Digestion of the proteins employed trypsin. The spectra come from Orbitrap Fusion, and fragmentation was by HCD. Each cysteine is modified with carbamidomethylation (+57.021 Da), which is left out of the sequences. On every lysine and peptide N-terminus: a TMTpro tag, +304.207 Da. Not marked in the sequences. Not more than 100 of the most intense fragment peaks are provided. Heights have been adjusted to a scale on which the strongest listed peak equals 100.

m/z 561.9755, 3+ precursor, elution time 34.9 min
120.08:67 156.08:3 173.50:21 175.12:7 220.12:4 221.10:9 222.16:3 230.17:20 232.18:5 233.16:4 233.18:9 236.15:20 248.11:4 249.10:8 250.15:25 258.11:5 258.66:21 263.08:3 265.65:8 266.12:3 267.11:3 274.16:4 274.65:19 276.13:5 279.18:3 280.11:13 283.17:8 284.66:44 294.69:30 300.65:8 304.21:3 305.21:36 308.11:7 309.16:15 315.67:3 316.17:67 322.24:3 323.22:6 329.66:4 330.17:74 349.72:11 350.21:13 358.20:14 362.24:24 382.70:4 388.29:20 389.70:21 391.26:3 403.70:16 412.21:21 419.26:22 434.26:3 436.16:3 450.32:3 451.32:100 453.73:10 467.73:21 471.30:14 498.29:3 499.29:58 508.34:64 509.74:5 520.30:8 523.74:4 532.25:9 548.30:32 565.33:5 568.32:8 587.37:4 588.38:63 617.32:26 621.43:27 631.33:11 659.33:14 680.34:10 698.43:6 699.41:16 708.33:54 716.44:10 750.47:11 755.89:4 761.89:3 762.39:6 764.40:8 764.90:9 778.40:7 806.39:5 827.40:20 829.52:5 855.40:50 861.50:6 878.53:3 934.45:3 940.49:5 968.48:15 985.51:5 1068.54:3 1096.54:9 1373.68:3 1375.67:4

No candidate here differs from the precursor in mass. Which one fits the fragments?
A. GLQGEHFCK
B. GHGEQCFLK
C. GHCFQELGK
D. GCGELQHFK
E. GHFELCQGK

Answer: C, GHCFQELGK.

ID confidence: confident
Peak annotations:
immonium F	120.08
b2(2+)	250.15
intact tag	305.21
b3(2+)	330.17
b1	362.24
b4(2+)	403.70
int CFQ	436.16
y1	451.32
b5(2+)	467.73
a2	471.30
b2	499.29
y2	508.34
b6-17(2+)	523.74
b6(2+)	532.25
y3	621.43
a3	631.33
b3	659.33
y4	750.47
a4	778.40
b4	806.39
y5-17	861.50
y5	878.53
b5	934.45